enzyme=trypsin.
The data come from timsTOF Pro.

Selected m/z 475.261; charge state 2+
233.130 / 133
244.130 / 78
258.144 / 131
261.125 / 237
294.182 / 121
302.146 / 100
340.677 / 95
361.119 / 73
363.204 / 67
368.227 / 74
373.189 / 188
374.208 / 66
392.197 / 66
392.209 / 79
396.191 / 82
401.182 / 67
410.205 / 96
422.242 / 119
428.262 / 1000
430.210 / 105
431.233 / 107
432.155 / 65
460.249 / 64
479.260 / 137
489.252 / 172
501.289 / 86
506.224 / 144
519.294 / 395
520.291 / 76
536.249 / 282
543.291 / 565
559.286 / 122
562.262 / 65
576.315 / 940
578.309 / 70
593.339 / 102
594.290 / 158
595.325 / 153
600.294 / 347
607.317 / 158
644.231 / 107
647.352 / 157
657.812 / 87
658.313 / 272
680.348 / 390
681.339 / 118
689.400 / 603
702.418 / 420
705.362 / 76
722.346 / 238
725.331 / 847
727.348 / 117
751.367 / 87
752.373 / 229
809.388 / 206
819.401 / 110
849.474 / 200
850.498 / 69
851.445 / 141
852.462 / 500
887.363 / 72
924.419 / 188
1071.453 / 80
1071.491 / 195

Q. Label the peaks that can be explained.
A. 422.242 y3 | 519.294 y4 | 576.315 y5 | 689.400 y6 | 852.462 y7 | 261.125 b2 | 374.208 b3 | 431.233 b4 | 258.144 y2-NH3 | 559.286 y5-NH3 | 233.130 a2 | 373.189 int. PFQ | 430.210 int. GPFQ

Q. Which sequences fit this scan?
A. PYIGPFQK
ID confidence: very strong, 99%

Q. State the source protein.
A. Dynein axonemal heavy chain 7 (EDS130_LOCUS5955, A0A813U8H9, Adineta ricciae), residues 945 to 952 (not unique: other genes encoding it, 11).

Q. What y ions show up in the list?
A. y3, y4, y5, y6 and y7.

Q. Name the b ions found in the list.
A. b2, b3 and b4.